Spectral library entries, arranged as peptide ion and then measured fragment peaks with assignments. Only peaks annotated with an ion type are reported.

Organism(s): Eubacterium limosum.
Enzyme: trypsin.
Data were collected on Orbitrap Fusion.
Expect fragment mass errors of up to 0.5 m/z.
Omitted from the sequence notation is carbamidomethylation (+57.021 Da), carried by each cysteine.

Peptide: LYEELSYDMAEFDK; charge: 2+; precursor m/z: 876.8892
406.2	3	b3
409.1	3	y3
538.3	5	y4
609.4	4	y5
648.3	6	b5
855.3	9	y7
856.4	3	y7 isotope
868.0	100	p-H2O++
1018.4	7	y8
1105.4	24	y9
1106.4	10	y9 isotope
1218.4	5	y10
1344.6	3	b11
1347.5	3	y11
1348.5	3	y11 isotope
1476.5	5	y12
1491.6	3	b12
Confidence: 99%